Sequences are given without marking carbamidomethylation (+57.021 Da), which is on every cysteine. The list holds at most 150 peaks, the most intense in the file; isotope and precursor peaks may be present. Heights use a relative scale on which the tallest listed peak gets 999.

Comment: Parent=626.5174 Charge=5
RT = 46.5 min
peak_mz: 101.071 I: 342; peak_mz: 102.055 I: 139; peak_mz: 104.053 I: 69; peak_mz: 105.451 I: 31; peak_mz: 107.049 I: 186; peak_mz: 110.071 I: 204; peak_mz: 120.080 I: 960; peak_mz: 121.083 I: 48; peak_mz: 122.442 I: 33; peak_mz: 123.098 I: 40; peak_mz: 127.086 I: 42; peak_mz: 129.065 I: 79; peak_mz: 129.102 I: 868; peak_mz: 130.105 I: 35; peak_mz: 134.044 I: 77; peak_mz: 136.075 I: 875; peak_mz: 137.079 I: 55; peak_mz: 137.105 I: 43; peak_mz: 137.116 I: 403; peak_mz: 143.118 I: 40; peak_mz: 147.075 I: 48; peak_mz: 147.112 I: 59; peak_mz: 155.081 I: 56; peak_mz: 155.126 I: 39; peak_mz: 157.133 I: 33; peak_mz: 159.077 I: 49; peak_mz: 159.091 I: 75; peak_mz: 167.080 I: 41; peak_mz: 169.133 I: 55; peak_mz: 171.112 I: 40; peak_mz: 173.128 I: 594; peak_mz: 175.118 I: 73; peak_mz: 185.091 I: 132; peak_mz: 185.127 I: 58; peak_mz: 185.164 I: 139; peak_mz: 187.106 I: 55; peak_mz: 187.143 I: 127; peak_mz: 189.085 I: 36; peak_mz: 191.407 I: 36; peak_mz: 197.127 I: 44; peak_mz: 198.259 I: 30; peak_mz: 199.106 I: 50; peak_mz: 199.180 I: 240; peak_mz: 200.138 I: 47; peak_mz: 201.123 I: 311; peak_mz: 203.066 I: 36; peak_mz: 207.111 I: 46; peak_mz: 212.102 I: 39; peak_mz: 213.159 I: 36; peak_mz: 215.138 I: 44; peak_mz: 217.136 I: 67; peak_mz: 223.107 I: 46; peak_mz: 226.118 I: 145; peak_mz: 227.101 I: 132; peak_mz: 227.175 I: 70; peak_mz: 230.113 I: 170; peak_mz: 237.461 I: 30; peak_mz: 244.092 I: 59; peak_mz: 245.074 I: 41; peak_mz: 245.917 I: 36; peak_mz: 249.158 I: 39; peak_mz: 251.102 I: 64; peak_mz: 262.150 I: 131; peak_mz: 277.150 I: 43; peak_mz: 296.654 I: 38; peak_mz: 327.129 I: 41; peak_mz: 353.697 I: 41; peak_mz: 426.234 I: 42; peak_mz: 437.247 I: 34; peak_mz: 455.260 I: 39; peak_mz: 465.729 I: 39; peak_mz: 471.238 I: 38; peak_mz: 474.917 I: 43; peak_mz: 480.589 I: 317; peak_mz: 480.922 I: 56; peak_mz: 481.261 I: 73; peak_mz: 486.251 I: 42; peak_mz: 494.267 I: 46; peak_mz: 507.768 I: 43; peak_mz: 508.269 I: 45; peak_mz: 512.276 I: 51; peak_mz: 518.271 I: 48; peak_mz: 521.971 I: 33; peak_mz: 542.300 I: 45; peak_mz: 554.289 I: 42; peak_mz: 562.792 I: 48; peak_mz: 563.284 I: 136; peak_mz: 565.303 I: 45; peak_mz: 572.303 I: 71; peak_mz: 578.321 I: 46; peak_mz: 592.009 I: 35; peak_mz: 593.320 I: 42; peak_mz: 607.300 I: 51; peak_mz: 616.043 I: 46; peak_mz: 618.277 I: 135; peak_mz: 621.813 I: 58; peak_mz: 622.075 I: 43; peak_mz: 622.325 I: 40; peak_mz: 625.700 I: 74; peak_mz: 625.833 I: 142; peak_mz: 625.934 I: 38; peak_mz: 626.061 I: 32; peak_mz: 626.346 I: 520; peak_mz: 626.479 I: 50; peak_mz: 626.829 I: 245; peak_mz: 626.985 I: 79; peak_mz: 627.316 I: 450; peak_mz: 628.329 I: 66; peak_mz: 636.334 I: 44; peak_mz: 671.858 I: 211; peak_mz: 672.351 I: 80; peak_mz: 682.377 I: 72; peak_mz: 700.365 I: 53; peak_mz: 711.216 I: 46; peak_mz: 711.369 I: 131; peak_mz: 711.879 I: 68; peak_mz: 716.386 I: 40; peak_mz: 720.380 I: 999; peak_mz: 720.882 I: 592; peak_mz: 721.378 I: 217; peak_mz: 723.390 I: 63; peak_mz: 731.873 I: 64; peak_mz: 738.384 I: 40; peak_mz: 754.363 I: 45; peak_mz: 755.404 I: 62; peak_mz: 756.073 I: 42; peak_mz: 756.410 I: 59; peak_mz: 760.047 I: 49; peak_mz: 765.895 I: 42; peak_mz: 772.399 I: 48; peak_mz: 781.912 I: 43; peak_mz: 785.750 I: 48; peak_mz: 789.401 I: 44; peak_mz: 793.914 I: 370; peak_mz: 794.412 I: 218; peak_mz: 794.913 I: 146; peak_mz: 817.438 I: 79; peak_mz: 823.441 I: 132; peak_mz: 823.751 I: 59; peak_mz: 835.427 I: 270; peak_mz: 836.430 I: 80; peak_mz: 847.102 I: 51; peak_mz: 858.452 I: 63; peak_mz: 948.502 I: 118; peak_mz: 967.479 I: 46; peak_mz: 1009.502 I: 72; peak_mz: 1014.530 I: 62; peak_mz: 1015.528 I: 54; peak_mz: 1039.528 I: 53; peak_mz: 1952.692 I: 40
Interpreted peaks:
| m/z | ion |
|---|---|
| 175.12 | y1 +R |
| 262.15 | y2 +S |
| 755.40 | y6 |
| 1014.53 | y9 +STA |
| 507.77 | y9 2+ |
| 628.33 | y11 2+ +LQ |
| 671.86 | y12 2+ +S |
| 720.38 | y13 2+ +P |
| 480.59 | y13 3+ |
| 793.91 | y14 2+ +F |
| 572.30 | y15 3+ +Q |
| 1009.50 | y18 2+ +SDT |
| 455.26 | b4 |
| 512.28 | b5 +G |
| 353.70 | b7 2+ +PP |
| 835.43 | b8 +E |
| 948.50 | b9 +I |
| 738.38 | y6-NH3 |
| 562.79 | y10-H2O 2+ |
| 563.28 | y10-NH3 2+ |
| 711.37 | y13-H2O 2+ |
| 437.25 | b4-H2O |
| 494.27 | b5-H2O |
| 296.65 | b6-NH3 2+ |
| 127.09 | int GP-CO |
| 155.08 | int GP |
| 167.08 | int PS-H2O |
| 171.11 | int TP-CO |
| 173.13 | int SL-CO |
| 185.09 | int PS |
| 189.09 | int ST |
| 199.11 | int TP |
| 200.14 | int AK |
| 201.12 | int SL |
| 203.07 | int SD |
| 212.10 | int TQ-H2O |
| 223.11 | int YS-CO |
| 226.12 | int PQ |
| 227.10 | int PE |
| 230.11 | int TQ |
| 251.10 | int YS |
| 426.23 | int PSLQ |
| 101.07 | immonium Q |
| 102.06 | immonium E |
| 110.07 | immonium H |
| 120.08 | immonium F |
| 136.08 | immonium Y |
| 121.08 | immonium F isotope |
| 137.08 | immonium Y isotope |
| 480.92 | y13 3+ isotope |
| 481.26 | y13 3+ 2nd isotope |
| 508.27 | y9 2+ isotope |
| 720.88 | y13 2+ isotope |
| 721.38 | y13 2+ 2nd isotope |
| 756.41 | y6 isotope |
| 794.41 | y14 2+ isotope |
| 794.91 | y14 2+ 2nd isotope |
| 836.43 | b8 isotope |
| 1015.53 | y9 isotope |
First choice: KTPQGPPEIYSDTQFPSLQSTAKHVESR
Assignment confidence: fairly confident
Mass error: -2.2 ppm | Explained intensity: 56% | Cleavages seen: 15 of 27 | Stretches of unproven order: K1-Q4, S11-T13, L18-Q19, S20-A22, K23-E26

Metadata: Taxonomy: Homo sapiens. Sample details: material: cell lysate; method: SILAC, Q Exactive; silac pair: MCF-10A vs MCF-7. Digested with trypsin. Ions fragmented via HCD.